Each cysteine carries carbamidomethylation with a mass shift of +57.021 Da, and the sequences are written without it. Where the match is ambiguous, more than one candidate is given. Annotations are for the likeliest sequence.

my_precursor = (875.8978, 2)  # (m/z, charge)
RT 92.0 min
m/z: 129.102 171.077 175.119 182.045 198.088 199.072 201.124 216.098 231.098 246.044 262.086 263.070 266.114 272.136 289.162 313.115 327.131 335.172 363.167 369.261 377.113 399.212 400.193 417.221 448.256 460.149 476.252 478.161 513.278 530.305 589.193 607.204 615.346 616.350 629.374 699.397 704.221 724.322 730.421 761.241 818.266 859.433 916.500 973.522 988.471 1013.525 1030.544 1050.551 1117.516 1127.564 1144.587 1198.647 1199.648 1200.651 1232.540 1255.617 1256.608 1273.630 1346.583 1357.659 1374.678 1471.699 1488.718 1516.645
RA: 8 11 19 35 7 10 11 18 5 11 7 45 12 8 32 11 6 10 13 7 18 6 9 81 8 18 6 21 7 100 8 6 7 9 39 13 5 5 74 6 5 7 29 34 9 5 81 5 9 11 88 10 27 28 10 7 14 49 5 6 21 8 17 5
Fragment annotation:
530.305  y4
1144.587  y10
1030.544  y9
417.221  y3
730.421  y6
1273.630  y11
263.070  b2
629.374  y5
973.522  y8
289.162  y2
916.500  y7
478.161  b4
1374.678  y12
175.119  y1
216.098  internal NT
377.113  b3
460.149  b4-H2O
1488.718  y13
1256.608  y11-NH3
201.124  internal TV
1127.564  y10-NH3
313.115  b3-CH4SO
199.072  b2-CH4SO
400.193  y3-NH3
272.136  y2-NH3
589.193  b5-H2O
1471.699  y13-NH3
513.278  y4-NH3
198.088  internal NT-H2O
1255.617  y11-H2O
262.086  internal M[Oxidation]N
607.204  b5
1357.659  y12-NH3
399.212  y3-H2O
761.241  b7-NH3
1013.525  y9-NH3
704.221  b6-NH3
818.266  b8-NH3
231.098  internal TE
Proposed sequence: DM[Oxidation]NTENGGWTVIQNR
Confidence in the match: 99%
Formula: C71H111N23O27S
Calculated mass: 1749.7740 Da
Error: +4.0 ppm
Organism: Homo sapiens
Measured neutral mass: 1749.781 Da
Residues the ladder does not order: D1-M2

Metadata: Derived from Homo sapiens. Sample conditions: material: stimulated saliva; extract: LysC and trypsin digest; method: nano-LC C18 reversed phase, Q Exactive HF, top12 DDA HCD. Fragmented by HCD.